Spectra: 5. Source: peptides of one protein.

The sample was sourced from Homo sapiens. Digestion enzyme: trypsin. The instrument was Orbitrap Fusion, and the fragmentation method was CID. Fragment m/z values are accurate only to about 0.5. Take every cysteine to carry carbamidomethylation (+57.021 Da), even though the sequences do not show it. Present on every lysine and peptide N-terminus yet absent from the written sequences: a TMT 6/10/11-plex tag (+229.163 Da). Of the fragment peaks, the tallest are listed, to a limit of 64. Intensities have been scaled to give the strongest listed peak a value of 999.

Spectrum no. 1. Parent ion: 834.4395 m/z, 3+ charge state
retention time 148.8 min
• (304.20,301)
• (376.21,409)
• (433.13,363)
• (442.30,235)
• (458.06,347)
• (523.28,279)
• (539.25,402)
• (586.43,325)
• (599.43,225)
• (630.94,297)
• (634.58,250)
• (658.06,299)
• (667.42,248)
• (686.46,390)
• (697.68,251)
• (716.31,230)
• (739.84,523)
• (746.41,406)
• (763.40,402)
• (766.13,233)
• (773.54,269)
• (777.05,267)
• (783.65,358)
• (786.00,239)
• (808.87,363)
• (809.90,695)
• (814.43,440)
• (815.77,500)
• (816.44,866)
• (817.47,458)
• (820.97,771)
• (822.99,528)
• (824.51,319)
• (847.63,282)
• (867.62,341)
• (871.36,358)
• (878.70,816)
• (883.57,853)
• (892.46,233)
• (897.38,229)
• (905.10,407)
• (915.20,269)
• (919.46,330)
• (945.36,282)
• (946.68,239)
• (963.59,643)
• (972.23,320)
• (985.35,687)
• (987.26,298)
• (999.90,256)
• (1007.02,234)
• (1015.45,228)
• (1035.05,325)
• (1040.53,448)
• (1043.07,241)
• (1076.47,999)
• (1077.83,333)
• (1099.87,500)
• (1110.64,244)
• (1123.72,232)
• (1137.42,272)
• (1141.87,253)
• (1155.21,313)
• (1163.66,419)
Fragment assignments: 304.20 = y2, 433.13 = y3, 442.30 = y7^2, 586.43 = b3, 746.41 = y6, 809.90 = b11^2, 816.44 = b5, 817.47 = b5 13C, 878.70 = b12^2, 883.57 = y7, 945.36 = b6-18, 963.59 = b6, 985.35 = b14^2, 1035.05 = b15^2, 1076.47 = b7, 1099.87 = b16^2, 1110.64 = y9
Top hit: LDQMVFIWENIHTLVEER
Estimated confidence: firm, 99%

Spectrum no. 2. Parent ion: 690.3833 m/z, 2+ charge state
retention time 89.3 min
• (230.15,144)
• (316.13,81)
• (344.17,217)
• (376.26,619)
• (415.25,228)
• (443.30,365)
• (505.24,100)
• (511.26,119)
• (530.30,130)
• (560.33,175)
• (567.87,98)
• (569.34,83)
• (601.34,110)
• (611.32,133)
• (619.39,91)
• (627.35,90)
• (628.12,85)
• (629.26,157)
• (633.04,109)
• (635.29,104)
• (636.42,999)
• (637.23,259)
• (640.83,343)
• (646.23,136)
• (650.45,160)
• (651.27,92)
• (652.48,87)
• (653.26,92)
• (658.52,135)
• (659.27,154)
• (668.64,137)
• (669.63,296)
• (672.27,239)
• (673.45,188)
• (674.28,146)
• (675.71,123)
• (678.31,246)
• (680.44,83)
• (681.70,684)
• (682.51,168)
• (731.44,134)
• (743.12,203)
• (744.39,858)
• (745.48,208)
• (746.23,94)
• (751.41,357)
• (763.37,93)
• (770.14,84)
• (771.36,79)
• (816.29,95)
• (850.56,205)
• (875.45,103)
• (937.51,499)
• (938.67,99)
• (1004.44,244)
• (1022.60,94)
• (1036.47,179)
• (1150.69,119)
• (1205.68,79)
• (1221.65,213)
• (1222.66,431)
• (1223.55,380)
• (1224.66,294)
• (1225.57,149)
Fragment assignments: 316.13 = a1, 344.17 = b1, 376.26 = y1, 415.25 = a2, 443.30 = b2, 505.24 = y2, 530.30 = b3, 611.32 = b4-18, 629.26 = b4, 636.42 = y3, 637.23 = y3 13C, 681.70 = precursor-18^2, 744.39 = b5, 745.48 = b5 13C, 751.41 = y4, 850.56 = y5, 875.45 = b6, 937.51 = y6, 938.67 = y6 13C, 1004.44 = b7, 1036.47 = y7
Top hit: NVSVDMEK
Estimated confidence: firm, 99%

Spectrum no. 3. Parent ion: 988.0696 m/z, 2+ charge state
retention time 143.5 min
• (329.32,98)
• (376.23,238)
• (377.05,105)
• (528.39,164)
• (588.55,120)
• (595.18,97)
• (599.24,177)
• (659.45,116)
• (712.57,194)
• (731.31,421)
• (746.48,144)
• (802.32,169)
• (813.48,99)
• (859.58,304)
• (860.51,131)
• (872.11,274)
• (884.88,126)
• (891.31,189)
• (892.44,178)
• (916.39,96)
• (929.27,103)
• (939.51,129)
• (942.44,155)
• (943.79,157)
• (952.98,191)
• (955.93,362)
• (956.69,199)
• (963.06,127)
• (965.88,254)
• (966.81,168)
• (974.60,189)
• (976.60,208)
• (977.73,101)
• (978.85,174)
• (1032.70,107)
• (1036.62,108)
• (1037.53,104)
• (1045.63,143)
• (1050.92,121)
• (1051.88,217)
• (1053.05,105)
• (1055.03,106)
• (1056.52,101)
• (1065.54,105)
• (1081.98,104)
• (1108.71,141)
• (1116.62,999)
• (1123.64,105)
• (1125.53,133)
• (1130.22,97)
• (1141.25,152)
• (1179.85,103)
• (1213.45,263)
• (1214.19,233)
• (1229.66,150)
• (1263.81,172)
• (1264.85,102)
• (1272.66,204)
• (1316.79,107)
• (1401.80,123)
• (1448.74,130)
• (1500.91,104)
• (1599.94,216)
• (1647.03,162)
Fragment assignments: 329.32 = b1, 376.23 = y1, 528.39 = b3, 588.55 = y3, 599.24 = b4, 659.45 = y4, 712.57 = b5, 746.48 = y5, 859.58 = y6, 860.51 = y6 13C, 974.60 = y7, 1116.62 = b8, 1229.66 = b9, 1263.81 = y9, 1264.85 = y9 13C, 1316.79 = b10, 1500.91 = b12, 1599.94 = b13, 1647.03 = y13
Top hit: VAQALCEDLSALVK
Estimated confidence: firm, 99%

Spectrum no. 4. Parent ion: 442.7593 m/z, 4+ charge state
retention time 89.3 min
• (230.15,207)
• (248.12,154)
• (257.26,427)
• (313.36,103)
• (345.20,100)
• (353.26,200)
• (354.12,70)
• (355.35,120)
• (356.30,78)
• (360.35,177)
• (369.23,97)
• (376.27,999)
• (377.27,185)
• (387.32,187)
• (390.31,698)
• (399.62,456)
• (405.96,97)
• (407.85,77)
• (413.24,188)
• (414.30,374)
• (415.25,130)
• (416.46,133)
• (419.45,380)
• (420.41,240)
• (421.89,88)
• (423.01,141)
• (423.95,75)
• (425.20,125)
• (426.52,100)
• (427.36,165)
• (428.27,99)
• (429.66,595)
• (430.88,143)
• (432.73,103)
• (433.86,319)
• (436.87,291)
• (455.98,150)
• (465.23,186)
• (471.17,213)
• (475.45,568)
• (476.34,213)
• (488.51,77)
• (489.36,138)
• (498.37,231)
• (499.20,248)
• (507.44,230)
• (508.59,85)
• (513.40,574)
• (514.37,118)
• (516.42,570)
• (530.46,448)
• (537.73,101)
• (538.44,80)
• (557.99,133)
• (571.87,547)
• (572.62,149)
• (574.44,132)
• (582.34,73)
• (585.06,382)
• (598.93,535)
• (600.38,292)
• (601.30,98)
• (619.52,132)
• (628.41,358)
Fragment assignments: 369.23 = b5^2, 376.27 = y1, 377.27 = y1 13C, 390.31 = y7^3, 414.30 = b2, 415.25 = b2 13C, 433.86 = b6^2, 498.37 = b7^2, 513.40 = y2 or b3, 516.42 = y6^2, 571.87 = b8^2, 582.34 = b4-18, 585.06 = y7^2, 600.38 = b4, 601.30 = b4 13C, 628.41 = y8^2 or b9^2
Top hit: LAVSHEEFLHK
Estimated confidence: firm, 99%

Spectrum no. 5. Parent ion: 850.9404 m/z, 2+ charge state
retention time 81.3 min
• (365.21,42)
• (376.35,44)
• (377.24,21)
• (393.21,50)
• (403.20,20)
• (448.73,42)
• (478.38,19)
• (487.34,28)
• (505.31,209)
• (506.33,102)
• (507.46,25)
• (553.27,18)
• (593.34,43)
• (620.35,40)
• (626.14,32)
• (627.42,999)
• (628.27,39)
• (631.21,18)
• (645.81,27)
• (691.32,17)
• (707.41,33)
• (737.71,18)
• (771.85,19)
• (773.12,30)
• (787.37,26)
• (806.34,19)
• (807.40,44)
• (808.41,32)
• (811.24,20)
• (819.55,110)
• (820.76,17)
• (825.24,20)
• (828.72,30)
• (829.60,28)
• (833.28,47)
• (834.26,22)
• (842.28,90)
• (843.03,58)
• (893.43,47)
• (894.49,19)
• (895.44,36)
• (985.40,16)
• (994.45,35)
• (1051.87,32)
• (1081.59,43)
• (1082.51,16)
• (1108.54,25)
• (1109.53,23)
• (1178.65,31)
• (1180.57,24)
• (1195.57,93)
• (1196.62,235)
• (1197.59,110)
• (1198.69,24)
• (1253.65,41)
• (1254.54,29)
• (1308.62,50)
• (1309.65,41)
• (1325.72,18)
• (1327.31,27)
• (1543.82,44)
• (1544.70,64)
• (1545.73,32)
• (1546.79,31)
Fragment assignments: 365.21 = a1, 376.35 = y1, 393.21 = b1, 487.34 = y2-18, 505.31 = y2, 506.33 = b2, 507.46 = b2 13C, 593.34 = b3, 620.35 = y3, 707.41 = b4, 808.41 = b5, 842.28 = precursor-18^2, 893.43 = y6, 894.49 = y6 13C, 895.44 = b6, 994.45 = y7, 1081.59 = b8, 1082.51 = b8 13C, 1108.54 = y8, 1109.53 = y8 13C, 1195.57 = y9, 1196.62 = b9, 1197.59 = b9 13C
Top hit: YISNTSGEDEK
Estimated confidence: firm, 99%

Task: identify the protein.
Dystonin (DST, Q03001).